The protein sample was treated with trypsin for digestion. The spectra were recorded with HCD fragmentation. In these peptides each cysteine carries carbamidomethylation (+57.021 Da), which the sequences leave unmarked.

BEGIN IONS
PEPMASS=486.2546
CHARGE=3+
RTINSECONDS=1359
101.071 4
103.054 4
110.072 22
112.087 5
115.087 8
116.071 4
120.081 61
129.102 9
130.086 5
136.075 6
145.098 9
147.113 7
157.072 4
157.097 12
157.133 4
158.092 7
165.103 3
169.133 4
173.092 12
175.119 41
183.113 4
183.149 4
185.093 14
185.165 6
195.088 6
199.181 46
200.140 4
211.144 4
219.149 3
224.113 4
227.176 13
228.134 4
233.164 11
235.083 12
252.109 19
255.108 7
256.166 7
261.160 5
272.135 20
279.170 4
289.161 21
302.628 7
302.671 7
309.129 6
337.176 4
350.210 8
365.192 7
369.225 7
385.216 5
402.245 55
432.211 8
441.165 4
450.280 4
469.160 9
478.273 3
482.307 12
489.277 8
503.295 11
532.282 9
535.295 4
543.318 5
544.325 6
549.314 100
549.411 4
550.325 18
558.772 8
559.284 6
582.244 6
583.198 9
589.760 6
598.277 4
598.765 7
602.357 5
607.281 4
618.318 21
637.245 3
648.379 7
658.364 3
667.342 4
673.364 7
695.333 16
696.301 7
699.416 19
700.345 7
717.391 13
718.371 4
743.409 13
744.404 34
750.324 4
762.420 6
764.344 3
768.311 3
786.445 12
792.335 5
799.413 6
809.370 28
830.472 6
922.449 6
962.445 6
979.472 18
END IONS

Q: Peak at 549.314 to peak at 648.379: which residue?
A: Gap: 99.065 | Match: valine (V) | Residue mass: 99.068

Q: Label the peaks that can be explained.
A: 110.07 [immonium H]; 112.09 [immonium R-NH3]; 120.08 [immonium F]; 158.09 [y1-NH3]; 175.12 [y1]; 195.09 [int. HG]; 199.18 [a2]; 200.14 [int. IN-CO]; 224.11 [int. NH-CO]; 227.18 [b2]; 228.13 [int. IN]; 233.16 [int. FI-CO]; 252.11 [int. NH]; 261.16 [int. FI]; 272.14 [y2-NH3]; 289.16 [y2]; 309.13 [int. NHG]; 365.19 [int. INH]; 385.22 [y3-NH3]; 402.25 [y3]; 450.28 [a4]; 469.16 [int. NHGC]; 478.27 [b4]; 532.28 [y4-NH3]; 535.30 [b5]; 549.31 [y4]; 558.77 [y9(2+)]; 607.28 [y10-NH3(2+)]; 648.38 [y5]; 695.33 [b6]; 762.42 [y6]; 792.34 [b7-NH3]; 809.37 [b7]; 922.45 [y7]; 962.45 [y8-NH3]; 979.47 [y8]

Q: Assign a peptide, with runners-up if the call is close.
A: IINHGCNVFINR (confidence 99%)
Further peaks fit a co-eluting peptide: SPSPLNISR (2+), giving 185.09 [b2]; 489.28 [y4]; 602.36 [y5]; 699.42 [y6]; 786.45 [y7]